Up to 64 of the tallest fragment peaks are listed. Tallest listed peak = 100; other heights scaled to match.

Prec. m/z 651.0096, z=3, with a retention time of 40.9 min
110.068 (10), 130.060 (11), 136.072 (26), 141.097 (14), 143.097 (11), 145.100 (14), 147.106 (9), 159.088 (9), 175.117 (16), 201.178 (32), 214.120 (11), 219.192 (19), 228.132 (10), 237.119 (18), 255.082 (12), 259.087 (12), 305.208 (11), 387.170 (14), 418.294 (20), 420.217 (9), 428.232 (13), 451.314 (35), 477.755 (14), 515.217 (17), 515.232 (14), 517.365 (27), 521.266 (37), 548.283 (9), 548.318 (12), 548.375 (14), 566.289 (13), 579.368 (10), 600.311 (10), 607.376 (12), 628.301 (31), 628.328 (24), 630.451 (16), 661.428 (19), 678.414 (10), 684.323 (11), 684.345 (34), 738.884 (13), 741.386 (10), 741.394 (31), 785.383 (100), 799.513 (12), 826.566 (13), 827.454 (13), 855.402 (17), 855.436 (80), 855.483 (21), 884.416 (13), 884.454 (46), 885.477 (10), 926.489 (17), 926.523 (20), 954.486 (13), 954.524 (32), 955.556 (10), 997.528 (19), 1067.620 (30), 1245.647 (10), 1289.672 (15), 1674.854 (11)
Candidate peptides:
1) RDDQILNVLVTYTASSR - 99%
Modified residues: none | Elemental formula: C83H139N25O29 | Calculated monoisotopic mass: 1950.0171 Da
Annotation:
785.38 → y7
855.44 → b7
884.45 → y8
521.27 → y5
628.30 → b5
997.53 → y9
515.22 → b4
175.12 → y1
477.76 → b8²⁺
387.17 → b3
954.49 → b8
684.32 → y6
741.39 → b6
600.31 → a5
420.22 → y4

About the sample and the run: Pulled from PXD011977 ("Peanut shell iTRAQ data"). The sample analysed here came from Arachis hypogaea. Experimental condition: run type: fraction series; material: shell; extract: high-pH reversed-phase peptide fraction; itraq channels: mixed treatment conditions. Enzyme used for proteolysis: trypsin. Measurements were performed with TripleTOF 5600 as the instrument.